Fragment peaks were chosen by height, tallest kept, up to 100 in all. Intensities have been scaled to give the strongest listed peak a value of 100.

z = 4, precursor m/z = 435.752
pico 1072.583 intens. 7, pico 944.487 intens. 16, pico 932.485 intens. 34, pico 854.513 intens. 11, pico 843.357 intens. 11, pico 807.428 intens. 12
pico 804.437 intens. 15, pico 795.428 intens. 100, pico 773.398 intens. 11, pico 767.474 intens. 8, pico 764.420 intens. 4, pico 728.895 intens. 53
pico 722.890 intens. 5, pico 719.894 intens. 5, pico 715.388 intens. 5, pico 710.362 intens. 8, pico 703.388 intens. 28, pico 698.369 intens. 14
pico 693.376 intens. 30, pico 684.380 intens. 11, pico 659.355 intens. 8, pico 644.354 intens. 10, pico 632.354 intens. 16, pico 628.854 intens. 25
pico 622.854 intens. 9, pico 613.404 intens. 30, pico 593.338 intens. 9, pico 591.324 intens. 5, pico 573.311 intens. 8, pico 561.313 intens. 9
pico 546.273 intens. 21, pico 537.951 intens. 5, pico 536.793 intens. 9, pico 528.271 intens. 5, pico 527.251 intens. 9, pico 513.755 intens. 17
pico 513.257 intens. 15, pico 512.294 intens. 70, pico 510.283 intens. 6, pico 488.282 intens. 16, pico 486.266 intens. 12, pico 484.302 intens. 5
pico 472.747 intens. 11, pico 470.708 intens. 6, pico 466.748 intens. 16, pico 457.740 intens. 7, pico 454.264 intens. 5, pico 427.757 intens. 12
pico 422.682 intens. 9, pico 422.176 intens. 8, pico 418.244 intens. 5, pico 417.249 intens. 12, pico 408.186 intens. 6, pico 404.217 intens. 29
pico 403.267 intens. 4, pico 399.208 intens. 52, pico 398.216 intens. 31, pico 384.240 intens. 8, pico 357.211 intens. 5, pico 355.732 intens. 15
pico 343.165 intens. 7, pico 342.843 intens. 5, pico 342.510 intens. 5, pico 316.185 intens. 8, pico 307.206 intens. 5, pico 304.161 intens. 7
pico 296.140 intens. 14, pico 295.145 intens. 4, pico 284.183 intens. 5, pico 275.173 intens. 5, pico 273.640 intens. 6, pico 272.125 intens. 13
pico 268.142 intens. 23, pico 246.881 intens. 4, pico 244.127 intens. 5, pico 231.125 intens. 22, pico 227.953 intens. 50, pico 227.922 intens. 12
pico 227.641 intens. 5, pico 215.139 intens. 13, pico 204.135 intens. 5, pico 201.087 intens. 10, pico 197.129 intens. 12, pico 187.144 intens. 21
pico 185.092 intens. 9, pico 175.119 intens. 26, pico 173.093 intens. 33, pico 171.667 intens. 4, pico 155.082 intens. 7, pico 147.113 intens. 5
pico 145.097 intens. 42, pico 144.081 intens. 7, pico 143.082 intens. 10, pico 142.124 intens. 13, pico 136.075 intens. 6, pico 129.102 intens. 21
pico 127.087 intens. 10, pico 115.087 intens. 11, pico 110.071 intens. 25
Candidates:
  LREM(+15.99)LNISGPPLKAGK 90%
Mods: oxidation on M4 | Molecular formula: C76H134N22O22S | Calculated mass: 1738.9764 Da | Share of listed intensity explained: 13% | Cleavages seen: 11 of 15 | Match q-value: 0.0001 | Protein's organism: Mus musculus | Measured neutral mass: 1738.979 Da | Order not shown by the fragments: L1-M4, P11-L12
Peaks accounted for: 127.087 [b2-NH3^2+]; 129.102 [y1-H2O]; 147.113 [y1]; 204.135 [y2]; 273.640 [b4^2+]; 275.173 [y3]; 307.206 [y6^2+]; 355.732 [y7^2+]; 384.240 [y8^2+]; 403.267 [y4]; 427.757 [y9^2+]; 484.302 [y10^2+]; 546.273 [b4]; 613.404 [y6]; 659.355 [b5]; 767.474 [y8]; 773.398 [b6]; 854.513 [y9]

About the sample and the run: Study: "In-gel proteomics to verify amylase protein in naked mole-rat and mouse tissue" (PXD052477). The study's record names Mus musculus and Heterocephalus glaber. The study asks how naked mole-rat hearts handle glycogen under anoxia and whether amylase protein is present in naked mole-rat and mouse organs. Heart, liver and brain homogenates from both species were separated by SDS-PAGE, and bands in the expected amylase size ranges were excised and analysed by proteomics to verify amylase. Sample details: extract: in-gel tryptic digest. The proteins underwent trypsin digestion. The peptide ions were fragmented by HCD; the mass spectrometer was Orbitrap Exploris 480.